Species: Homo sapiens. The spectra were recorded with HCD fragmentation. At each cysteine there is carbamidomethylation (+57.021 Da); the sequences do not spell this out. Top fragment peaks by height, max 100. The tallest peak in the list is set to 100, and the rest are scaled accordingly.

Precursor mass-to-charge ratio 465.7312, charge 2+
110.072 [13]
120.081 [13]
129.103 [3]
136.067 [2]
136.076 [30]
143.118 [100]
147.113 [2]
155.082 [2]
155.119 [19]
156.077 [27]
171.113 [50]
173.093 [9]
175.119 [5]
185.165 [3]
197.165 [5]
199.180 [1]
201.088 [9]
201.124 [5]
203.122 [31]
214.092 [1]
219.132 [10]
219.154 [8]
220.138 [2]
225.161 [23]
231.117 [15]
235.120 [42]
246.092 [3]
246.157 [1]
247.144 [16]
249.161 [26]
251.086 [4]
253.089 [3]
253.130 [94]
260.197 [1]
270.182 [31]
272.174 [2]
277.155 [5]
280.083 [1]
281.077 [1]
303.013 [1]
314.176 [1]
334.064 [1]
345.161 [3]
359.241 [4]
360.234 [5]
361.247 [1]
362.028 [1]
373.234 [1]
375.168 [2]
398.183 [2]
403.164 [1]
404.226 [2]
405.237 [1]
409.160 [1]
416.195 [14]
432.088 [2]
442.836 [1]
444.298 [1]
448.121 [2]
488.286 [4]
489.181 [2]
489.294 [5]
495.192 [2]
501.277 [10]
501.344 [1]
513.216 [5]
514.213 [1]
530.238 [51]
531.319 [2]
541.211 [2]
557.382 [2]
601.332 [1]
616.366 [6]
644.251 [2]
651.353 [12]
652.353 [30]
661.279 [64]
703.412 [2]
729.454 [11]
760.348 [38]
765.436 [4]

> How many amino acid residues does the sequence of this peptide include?
The peptide has 8 residues.

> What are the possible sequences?
- GLVMNYPH (very strong)

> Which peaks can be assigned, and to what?
immonium H at 110.07 | immonium Y at 136.08 | a2 at 143.12 | y1 at 156.08 | b2 at 171.11 | internal-VM-CO at 203.12 | internal-VM at 231.12 | y2-H2O at 235.12 | internal-MN at 246.09 | y2 at 253.13 | b3 at 270.18 | internal-VMN at 345.16 | internal-NYP at 375.17 | y3-H2O at 398.18 | y3 at 416.20 | y4-NH3 at 513.22 | y4 at 530.24 | y5-NH3 at 644.25 | y5 at 661.28 | y6 at 760.35

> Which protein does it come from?
Carboxypeptidase D (CPD, O75976), residues 945 to 952.

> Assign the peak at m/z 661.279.
It is y5 at m/z 661.279: the last 5 residues (MNYPH), charge 1+.